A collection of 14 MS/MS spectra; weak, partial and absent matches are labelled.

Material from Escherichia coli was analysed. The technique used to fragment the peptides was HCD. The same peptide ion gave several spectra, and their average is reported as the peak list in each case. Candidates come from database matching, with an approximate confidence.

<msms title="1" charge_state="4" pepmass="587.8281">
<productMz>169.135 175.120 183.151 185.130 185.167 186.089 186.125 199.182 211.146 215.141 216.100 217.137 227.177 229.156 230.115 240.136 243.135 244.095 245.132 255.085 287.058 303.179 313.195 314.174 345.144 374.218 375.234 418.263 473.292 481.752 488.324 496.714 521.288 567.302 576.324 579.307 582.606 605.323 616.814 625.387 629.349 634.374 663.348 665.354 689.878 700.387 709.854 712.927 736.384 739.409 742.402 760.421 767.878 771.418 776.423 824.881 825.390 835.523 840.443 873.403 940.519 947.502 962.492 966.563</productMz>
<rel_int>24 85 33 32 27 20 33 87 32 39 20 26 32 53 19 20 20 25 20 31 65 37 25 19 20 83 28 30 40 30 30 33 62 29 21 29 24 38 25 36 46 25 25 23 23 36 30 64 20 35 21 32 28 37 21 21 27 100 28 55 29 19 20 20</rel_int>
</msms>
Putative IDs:
1. LAEKYHTQLLGQMPLHISLR (secure)
Calculated mass: 2347.2835 Da
Peak labels: 175.120 y1 | 185.130 b2 | 313.195 y5^2 | 314.174 b3 | 375.234 y3 | 418.263 y7^2 | 488.324 y4 | 576.324 y10^2 | 625.387 y5 | 742.402 b6 | 835.523 y7 | 966.563 y8

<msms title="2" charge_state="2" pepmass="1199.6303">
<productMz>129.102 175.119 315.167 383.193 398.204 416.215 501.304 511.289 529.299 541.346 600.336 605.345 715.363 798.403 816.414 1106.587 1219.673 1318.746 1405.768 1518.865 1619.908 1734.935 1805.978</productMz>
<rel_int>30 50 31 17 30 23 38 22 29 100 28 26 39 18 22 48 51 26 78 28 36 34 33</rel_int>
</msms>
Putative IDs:
1. KGETLADTISVISTYVDAIVM[Oxidation]R (probable)
Calculated mass: 2397.2461 Da
Peak labels: 175.119 y1 | 315.167 b3 | 398.204 b4-18 | 416.215 b4 | 501.304 a5 | 511.289 b5-18 | 529.299 b5 | 541.346 y5-64 | 600.336 b6 | 605.345 y5 | 715.363 b7 | 798.403 b8-18 | 816.414 b8 | 1106.587 y10-64 | 1219.673 y11-64 | 1318.746 y12-64 | 1405.768 y13-64 | 1518.865 y14-64 | 1619.908 y15-64 | 1734.935 y16-64 | 1805.978 y17-64

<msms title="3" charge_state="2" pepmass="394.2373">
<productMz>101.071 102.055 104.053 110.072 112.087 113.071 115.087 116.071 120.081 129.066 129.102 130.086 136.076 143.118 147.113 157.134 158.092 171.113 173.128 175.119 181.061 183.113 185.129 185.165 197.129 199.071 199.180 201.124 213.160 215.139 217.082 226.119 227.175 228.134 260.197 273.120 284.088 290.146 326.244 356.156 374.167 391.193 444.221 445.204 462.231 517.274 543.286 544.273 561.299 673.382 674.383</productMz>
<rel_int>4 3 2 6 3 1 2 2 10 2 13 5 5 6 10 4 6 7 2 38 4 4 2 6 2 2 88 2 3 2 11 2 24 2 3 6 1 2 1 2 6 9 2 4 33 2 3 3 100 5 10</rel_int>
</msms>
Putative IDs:
1. LIVATDR (secure)
Calculated mass: 786.4600 Da
Peak labels: 112.087 immonium R-17 | 143.118 internal-VA-28 | 158.092 y1-17 | 171.113 internal-VA | 175.119 y1 | 185.165 internal-IV-28 | 199.071 internal-TD-18 | 199.180 a2 | 213.160 internal-IV | 217.082 internal-TD | 227.175 b2 | 273.120 y2-17 | 290.146 y2 | 326.244 b3 | 374.167 y3-17 | 391.193 y3 | 444.221 y4-18 | 445.204 y4-17 | 462.231 y4 | 543.286 y5-18 | 544.273 y5-17 | 561.299 y5 | 674.383 y6

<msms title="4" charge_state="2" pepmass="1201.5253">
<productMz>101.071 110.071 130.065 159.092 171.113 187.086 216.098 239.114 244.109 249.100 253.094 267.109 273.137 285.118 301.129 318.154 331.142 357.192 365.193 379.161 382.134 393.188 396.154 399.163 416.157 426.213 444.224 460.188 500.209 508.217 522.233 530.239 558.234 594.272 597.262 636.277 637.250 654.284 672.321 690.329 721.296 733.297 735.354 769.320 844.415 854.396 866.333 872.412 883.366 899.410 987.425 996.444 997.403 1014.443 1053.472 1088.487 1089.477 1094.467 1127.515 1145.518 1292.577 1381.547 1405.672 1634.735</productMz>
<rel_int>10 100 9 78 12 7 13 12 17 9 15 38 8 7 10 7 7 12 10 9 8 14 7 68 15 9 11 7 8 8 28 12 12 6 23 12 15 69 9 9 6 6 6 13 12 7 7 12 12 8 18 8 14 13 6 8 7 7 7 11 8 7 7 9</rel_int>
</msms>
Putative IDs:
1. LGWSQYHDTGFINNN[Deamidated]GPTHEN (secure)
Calculated mass: 2401.0360 Da
Peak labels: 101.071 immonium Q | 110.071 immonium H | 159.092 immonium W | 171.113 b2 | 216.098 internal-SQ | 239.114 internal-TH | 244.109 internal-GW | 249.100 internal-HE-18 | 253.094 internal-HD | 267.109 internal-HE | 273.137 internal-YH-28 | 301.129 internal-YH | 331.142 internal-GWS | 357.192 b3 | 379.161 internal-SQY | 382.134 y3-17 | 393.188 internal-GPTH | 399.163 y3 | 416.157 internal-YHD | 426.213 b4-18 | 444.224 b4 | 500.209 y4 | 597.262 y5 | 636.277 y6-18 | 637.250 y6-17 | 654.284 y6 | 735.354 b6 | 769.320 y7 | 844.415 a7 | 854.396 b7-18 | 866.333 y8-17 | 872.412 b7 | 883.366 y8 | 987.425 b8 | 997.403 y9 | 1014.443 y18-18^2 | 1088.487 b9 | 1089.477 b9 M+1 | 1127.515 b10-18 | 1145.518 b10 | 1292.577 b11 | 1405.672 b12

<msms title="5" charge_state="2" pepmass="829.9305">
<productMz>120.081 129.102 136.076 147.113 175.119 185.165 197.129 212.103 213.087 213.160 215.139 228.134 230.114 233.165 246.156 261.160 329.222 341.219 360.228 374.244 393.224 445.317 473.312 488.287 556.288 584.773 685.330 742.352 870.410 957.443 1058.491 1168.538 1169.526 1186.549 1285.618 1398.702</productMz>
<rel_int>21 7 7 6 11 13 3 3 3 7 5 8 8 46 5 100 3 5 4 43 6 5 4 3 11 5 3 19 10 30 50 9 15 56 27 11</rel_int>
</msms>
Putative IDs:
1. LFLVQTSQGEYFAR (secure)
Calculated mass: 1657.8464 Da
Peak labels: 120.081 immonium F | 136.076 immonium Y | 175.119 y1 | 185.165 internal-LV-28 | 212.103 internal-QT-18 | 213.160 internal-LV | 228.134 internal-VQ | 230.114 internal-QT | 233.165 a2 | 246.156 y2 | 261.160 b2 | 341.219 internal-LVQ | 360.228 internal-FLV | 374.244 b3 | 393.224 y3 | 445.317 a4 | 473.312 b4 | 488.287 internal-FLVQ | 556.288 y4 | 584.773 y10-18^2 | 685.330 y5 | 742.352 y6 | 870.410 y7 | 957.443 y8 | 1058.491 y9 | 1168.538 y10-18 | 1169.526 y10-17 | 1186.549 y10 | 1285.618 y11 | 1398.702 y12

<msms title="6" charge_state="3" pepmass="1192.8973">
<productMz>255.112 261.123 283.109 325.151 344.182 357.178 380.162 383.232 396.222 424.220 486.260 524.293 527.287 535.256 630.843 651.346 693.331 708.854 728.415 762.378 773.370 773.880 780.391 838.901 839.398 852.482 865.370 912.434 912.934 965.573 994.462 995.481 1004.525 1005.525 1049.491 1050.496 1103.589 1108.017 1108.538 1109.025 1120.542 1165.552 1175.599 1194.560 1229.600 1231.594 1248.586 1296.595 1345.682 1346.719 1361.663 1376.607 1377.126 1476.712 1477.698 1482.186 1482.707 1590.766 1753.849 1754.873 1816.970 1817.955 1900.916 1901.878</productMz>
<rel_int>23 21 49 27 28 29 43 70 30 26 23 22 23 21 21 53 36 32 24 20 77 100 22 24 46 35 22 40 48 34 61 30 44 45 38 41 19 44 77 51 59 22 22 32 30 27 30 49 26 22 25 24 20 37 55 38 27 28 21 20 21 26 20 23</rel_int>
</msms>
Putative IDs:
1. LESRPIHGN[Deamidated]PWEEMFYLDIQANLESAEMQK (probable)
Calculated mass: 3575.6701 Da
Peak labels: 357.178 internal-DIQ | 424.220 internal-FYL | 486.260 b4 | 535.256 y4 | 693.331 y6 | 773.880 b13^2 | 839.398 b14^2 | 912.934 b15^2 | 994.462 b16^2 | 1005.525 b9 | 1049.491 y9 | 1050.496 y9 M+1 | 1108.538 b18^2 | 1109.025 b18^2 M+1 | 1120.542 y10 | 1229.600 y20-17^2 | 1231.594 y11-17 | 1248.586 y11 | 1361.663 y12 | 1476.712 y13 | 1477.698 b25-17^2

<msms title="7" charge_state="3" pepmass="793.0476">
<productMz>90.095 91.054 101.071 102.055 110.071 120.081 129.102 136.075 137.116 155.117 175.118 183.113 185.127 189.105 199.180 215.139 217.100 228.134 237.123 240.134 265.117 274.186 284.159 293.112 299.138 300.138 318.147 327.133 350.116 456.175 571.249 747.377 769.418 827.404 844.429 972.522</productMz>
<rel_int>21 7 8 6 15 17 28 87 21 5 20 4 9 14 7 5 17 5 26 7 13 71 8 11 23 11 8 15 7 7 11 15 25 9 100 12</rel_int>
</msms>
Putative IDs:
1. LCTYYYEINNQKPPFNDVR (probable)
Calculated mass: 2376.1209 Da
Peak labels: 101.071 immonium Q | 102.055 immonium E | 120.081 immonium F | 136.075 immonium Y | 175.118 y1 | 189.105 a2 | 217.100 b2 | 228.134 internal-IN | 237.123 internal-TY-28 | 265.117 internal-TY | 274.186 y2 | 293.112 internal-YE | 299.138 internal-YY-28 | 300.138 b3-18 | 318.147 b3 | 327.133 internal-YY | 456.175 internal-YYE | 571.249 internal-PPFND | 747.377 y6 | 827.404 y7-17 | 844.429 y7 | 972.522 y8

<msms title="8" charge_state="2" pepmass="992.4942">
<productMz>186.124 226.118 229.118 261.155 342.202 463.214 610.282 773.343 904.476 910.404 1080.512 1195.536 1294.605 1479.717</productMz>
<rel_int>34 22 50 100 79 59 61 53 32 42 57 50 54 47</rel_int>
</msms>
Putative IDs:
1. LDLYGKVDGLHYFSDNK (secure)
Calculated mass: 1982.9738 Da
Peak labels: 186.124 internal-GK | 229.118 b2 | 261.155 y2 | 342.202 b3 | 463.214 y4 | 610.282 y5 | 773.343 y6 | 904.476 b8 | 910.404 y7 | 1080.512 y9 | 1195.536 y10 | 1294.605 y11 | 1479.717 y13

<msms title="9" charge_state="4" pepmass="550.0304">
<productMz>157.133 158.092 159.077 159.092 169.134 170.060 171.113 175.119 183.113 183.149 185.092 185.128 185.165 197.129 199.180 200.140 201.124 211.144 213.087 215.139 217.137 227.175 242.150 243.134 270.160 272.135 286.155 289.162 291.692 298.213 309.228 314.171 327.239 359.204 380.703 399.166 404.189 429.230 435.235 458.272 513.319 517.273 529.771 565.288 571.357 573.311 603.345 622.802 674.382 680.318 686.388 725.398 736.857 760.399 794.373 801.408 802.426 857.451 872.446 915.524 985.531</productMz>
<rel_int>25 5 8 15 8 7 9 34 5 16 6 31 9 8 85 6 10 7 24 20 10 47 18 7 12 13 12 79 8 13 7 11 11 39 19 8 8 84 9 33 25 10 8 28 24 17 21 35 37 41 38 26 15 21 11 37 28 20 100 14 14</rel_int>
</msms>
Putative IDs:
1. KVVWPDLDDAQRQELDNR (secure)
Calculated mass: 2196.0923 Da
Peak labels: 158.092 y1-17 | 159.092 immonium W | 175.119 y1 | 211.144 b2-17 | 272.135 y2-17 | 289.162 y2 | 309.228 b3-18 | 327.239 b3 | 399.166 internal-WPD | 404.189 y3 | 513.319 b4 | 517.273 y4 | 529.771 y8^2 | 565.288 y9^2 | 622.802 y10^2 | 680.318 y11^2 | 725.398 b6 | 736.857 y12^2 | 794.373 y13^2

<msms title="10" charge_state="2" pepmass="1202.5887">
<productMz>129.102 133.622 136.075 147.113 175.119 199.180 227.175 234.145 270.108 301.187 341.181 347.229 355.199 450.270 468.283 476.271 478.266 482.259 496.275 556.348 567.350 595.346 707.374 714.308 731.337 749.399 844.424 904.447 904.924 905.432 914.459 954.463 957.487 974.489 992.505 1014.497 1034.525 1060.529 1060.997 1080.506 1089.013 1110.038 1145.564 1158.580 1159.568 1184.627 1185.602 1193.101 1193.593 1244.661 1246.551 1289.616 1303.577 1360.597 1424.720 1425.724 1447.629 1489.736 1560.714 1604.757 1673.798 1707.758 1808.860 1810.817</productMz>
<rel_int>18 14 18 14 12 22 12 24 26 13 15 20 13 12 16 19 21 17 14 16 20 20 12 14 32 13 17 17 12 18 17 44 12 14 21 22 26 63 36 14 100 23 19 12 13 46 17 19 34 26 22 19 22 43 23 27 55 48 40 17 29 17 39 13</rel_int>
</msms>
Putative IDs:
1. LLGPDVGFDSIN[Deamidated]DRPMAEELSK (secure)
Calculated mass: 2403.1628 Da
Peak labels: 129.102 y1-18 | 147.113 y1 | 199.180 a2 | 227.175 b2 | 234.145 y2 | 270.108 internal-GPD | 347.229 y3 | 468.283 a5 | 476.271 y4 | 478.266 b5-18 | 496.275 b5 | 567.350 a6 | 595.346 b6 | 904.447 y8 | 914.459 b9 | 1060.997 y19^2 | 1080.506 y20-18^2 | 1193.593 p-18^2

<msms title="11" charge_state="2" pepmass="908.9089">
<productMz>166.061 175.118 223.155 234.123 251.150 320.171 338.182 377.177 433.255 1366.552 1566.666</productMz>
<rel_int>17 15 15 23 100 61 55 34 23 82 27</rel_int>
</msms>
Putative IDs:
1. LHSIPVC[Carbamidomethyl]NC[Carbamidomethyl]PFN[Deamidated]SDR (favoured)
2. LHSIPVC[Carbamidomethyl]N[Deamidated]C[Carbamidomethyl]PFNSDR (outside chance)
Peak labels for the leading candidate: 175.118 y1 | 223.155 a2 | 251.150 b2 | 320.171 b3-18 | 338.182 b3 | 377.177 y3 | 433.255 b4-18 | 1366.552 y11 | 1566.666 y13

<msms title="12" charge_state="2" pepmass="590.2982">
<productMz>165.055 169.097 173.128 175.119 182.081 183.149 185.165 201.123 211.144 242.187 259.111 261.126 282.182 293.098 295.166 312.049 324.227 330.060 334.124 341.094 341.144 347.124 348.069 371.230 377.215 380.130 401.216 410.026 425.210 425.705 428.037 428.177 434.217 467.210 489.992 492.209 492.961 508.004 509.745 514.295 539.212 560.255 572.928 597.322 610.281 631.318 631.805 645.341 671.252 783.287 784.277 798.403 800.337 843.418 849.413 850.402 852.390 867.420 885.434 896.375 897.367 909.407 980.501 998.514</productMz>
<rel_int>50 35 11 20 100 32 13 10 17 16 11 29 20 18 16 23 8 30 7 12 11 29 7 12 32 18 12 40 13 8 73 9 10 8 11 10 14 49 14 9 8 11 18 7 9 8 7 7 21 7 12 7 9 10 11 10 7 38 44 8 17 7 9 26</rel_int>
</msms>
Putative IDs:
1. LKEPENSSIY (secure)
Calculated mass: 1178.5819 Da
Peak labels: 182.081 y1 | 242.187 b2 | 295.166 y2 | 341.144 internal-PEN | 371.230 b3 | 428.177 internal-PENS | 434.217 b8-18^2 | 597.322 b5 | 798.403 b7 | 867.420 b8-18 | 885.434 b8 | 980.501 b9-18 | 998.514 b9

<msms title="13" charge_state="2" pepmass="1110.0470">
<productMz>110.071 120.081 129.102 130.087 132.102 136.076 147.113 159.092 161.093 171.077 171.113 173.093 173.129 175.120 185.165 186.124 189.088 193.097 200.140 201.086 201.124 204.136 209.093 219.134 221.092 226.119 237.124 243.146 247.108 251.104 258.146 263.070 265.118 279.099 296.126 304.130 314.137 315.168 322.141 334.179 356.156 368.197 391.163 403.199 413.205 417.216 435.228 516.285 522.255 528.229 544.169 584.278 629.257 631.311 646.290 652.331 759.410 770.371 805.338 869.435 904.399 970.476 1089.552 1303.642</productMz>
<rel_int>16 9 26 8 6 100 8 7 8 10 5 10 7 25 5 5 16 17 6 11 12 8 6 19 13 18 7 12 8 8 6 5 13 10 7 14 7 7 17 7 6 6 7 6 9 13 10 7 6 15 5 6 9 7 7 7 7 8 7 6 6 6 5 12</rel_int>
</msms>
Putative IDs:
1. LGYTVNKPSEVDYNVGYTSL (probable)
Calculated mass: 2218.0794 Da
Peak labels: 132.102 y1 | 136.076 immonium Y | 171.113 b2 | 201.124 y2-18 | 219.134 y2 | 296.126 internal-PSE-18 | 304.130 internal-GYT-18 | 314.137 internal-PSE | 315.168 internal-TVN | 322.141 internal-GYT | 334.179 b3 | 413.205 internal-PSEV | 417.216 b4-18 | 435.228 b4 | 516.285 b5-18 | 522.255 y5-18 | 528.229 internal-PSEVD | 631.311 b6-17 | 652.331 b12^2 | 759.410 b7-17 | 1089.552 b10 | 1303.642 b12

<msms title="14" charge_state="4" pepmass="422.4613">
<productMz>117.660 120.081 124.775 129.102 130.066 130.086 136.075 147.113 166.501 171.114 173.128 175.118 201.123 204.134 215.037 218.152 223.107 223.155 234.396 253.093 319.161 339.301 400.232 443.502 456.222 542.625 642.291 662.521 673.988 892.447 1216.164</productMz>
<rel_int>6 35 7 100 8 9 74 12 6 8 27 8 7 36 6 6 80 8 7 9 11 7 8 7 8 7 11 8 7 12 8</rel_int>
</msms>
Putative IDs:
1. KSYSTDIHLWHN[Deamidated]GK (probable)
Calculated mass: 1685.8162 Da
Peak labels: 129.102 y1-18 | 130.086 y1-17 | 136.075 immonium Y | 147.113 y1 | 204.134 y2 | 319.161 y3 | 456.222 y4 | 642.291 y5 | 892.447 y7